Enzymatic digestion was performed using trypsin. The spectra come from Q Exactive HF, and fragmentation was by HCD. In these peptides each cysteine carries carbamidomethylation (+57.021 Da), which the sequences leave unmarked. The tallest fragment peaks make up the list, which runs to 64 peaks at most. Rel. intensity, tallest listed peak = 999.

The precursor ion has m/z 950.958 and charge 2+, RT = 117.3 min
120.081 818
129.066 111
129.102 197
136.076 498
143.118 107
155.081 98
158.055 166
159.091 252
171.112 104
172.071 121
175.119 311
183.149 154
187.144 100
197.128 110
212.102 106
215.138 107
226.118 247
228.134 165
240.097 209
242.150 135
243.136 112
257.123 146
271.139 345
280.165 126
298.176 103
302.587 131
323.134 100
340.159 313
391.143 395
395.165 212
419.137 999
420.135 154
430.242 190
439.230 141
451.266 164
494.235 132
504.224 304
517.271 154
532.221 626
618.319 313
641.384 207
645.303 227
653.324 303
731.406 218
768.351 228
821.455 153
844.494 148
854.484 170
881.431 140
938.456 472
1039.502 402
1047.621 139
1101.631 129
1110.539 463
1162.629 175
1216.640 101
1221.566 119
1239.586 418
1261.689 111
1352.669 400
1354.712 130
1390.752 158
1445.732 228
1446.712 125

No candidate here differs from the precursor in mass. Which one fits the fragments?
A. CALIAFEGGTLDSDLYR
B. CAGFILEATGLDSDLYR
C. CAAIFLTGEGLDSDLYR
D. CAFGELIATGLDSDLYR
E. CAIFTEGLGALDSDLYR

B, that is, CAGFILEATGLDSDLYR. b and y ion matches: 6 for A, 10 for B, 6 for C, 8 for D and 5 for E.

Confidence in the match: confident
Peaks accounted for: 120.081 = imm(F), 136.076 = imm(Y), 175.119 = y1, 451.266 = y3, 653.324 = y5, 768.351 = y6, 881.431 = y7, 938.456 = y8, 1039.502 = y9, 1110.539 = y10, 1221.566 = y11-H2O, 1239.586 = y11, 1352.669 = y12